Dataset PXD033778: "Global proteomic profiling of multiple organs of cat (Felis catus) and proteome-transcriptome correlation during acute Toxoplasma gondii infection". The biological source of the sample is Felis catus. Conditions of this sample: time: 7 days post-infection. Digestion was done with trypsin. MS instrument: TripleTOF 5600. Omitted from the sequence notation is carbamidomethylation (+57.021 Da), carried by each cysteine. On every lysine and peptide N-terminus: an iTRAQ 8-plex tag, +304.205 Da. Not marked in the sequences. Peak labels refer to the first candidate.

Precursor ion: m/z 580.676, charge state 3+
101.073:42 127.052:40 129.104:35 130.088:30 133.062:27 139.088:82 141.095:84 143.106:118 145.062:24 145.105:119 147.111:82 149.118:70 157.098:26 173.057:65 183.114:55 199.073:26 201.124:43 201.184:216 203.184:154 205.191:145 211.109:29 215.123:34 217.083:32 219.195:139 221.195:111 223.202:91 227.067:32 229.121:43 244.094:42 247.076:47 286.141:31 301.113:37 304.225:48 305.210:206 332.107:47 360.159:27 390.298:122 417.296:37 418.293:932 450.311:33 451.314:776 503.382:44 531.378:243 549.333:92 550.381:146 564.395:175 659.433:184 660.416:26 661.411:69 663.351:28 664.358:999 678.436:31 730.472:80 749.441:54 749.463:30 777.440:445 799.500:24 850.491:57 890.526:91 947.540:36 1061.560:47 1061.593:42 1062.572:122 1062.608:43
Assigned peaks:
- 451.31: y1
- 550.38: y2
- 678.44: y3
- 850.49: y5
- 418.29: b1
- 549.33: b2
- 664.36: b3
- 777.44: b4
- 890.53: b5
- 947.54: b6
- 1062.57: b7
- 661.41: y3-NH3
- 390.30: a1
- 301.11: internal GDQ
- 305.21: tag ion
Best candidate: IMDLLGDQVK, probability 0.99
Calculated mass: 1739.0113 Da
Share of listed intensity explained: 56%
Backbone bonds with an ion: 9 of 9
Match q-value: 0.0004
Stretches of unproven order: none